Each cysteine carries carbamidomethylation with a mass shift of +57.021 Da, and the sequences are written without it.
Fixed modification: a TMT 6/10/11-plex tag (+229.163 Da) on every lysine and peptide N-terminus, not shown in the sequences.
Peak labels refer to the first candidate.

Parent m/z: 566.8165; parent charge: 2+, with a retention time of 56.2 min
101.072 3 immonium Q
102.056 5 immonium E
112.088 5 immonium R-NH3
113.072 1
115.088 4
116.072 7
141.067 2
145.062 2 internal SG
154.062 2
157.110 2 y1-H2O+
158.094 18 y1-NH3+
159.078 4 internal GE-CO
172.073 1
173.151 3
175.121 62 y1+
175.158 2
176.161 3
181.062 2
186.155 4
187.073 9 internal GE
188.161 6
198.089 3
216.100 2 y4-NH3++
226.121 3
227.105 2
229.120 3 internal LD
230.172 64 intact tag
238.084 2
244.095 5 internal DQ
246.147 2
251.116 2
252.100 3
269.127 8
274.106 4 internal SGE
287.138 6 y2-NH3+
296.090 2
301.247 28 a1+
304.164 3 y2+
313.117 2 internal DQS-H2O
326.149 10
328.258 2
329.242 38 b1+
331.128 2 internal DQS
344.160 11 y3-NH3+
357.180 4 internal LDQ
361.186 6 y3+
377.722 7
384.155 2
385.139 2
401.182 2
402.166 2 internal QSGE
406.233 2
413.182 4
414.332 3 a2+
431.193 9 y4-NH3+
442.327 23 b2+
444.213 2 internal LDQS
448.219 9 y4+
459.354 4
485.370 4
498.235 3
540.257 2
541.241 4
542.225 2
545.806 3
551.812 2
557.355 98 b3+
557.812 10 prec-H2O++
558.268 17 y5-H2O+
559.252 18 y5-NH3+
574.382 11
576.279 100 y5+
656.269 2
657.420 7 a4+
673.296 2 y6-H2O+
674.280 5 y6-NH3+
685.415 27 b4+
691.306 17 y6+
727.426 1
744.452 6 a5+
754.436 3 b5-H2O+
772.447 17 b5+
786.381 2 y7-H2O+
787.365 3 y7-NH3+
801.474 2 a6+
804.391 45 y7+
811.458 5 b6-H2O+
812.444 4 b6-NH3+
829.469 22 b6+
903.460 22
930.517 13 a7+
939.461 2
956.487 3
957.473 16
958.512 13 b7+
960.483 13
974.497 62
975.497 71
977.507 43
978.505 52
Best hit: VLDQSGER, 0.99
Mods: only the fixed ones
Elemental formula: C44[13C]4H82N13[15N]O17
Theoretical neutral mass: 1131.6087 Da
Intensity explained: 65%
Cleavages seen: 7 of 7
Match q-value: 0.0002
Protein match: Acyl-ACP thioesterase (Dhaf_3168, B8G1D8)
Position in protein: 228-235
Species: Desulfitobacterium hafniense
Residues whose order the peaks leave open: none

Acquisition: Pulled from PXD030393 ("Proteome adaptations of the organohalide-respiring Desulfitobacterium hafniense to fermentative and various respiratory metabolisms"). The sample is from Desulfitobacterium hafniense DCB-2. The sample: strain: DCB-2; material: cells; extract: OFF-Gel peptide fraction; fraction: 01. The peptides come from proteins digested with trypsin. Run on Orbitrap Fusion Lumos, fragmented with HCD.